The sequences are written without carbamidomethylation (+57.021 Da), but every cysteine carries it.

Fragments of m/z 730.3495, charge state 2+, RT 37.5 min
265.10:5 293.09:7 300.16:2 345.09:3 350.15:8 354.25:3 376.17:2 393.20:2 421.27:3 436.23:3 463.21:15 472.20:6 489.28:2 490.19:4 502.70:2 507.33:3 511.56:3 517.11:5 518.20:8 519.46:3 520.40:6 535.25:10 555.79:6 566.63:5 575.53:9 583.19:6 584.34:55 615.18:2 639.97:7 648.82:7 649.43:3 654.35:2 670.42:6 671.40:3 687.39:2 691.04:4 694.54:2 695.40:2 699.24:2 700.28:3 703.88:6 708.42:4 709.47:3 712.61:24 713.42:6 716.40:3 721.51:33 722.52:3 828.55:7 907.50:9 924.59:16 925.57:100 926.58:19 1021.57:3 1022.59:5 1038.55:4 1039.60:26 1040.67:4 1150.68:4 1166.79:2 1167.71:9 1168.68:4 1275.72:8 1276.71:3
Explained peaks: 300.16 is y2 +DR(+10.01) | 436.23 is y3 +K(+8.01) | 670.42 is y5 +SF | 828.55 is y7 +TG | 925.57 is y8 +P | 463.21 is y8^2 | 1039.60 is y9 +N | 520.40 is y9^2 | 1167.71 is y11 +GA | 584.34 is y11^2 | 293.09 is b2 +YE | 350.15 is b3 +G | 421.27 is b4 +A | 535.25 is b5 +N | 1275.72 is b12 | 907.50 is y8-H2O | 1021.57 is y9-H2O | 1022.59 is y9-NH3 | 1150.68 is y11-NH3 | 575.53 is y11-H2O^2 | 518.20 is b5-NH3 | 716.40 is b7-NH3 | 265.10 is a2 | 393.20 is a4 | 507.33 is a5 | 721.51 is precursor-H2O^2 | 671.40 is y5 13C | 926.58 is y8 13C | 1040.67 is y9 13C | 1168.68 is y11 13C | 1276.71 is b12 13C
What it could be:
1. YEGANPTGSFK(+8.01)DR(+10.01)	very strong
Mods: a heavy SILAC label on K11 and a heavy SILAC label on R13
Formula: C50[13C]12H92N12[15N]6O22
Error: -0.9 ppm
Matched intensity: 71%
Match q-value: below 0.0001
Protein: Threonine synthase (thrC, A0A0H3KG89)
Location: 51-63
Taxon: Staphylococcus aureus

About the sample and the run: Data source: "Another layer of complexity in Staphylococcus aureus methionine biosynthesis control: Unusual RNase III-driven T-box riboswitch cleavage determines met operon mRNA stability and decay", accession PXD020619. The sample analysed here came from Staphylococcus aureus subsp. aureus str. Newman. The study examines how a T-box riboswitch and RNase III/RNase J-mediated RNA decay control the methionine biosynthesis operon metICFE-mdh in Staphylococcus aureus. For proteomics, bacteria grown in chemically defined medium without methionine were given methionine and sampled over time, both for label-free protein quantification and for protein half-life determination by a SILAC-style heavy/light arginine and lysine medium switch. Digestion enzyme: trypsin. Fragmentation type: CID. Fragments were measured at unit resolution, so match them within 0.5 m/z.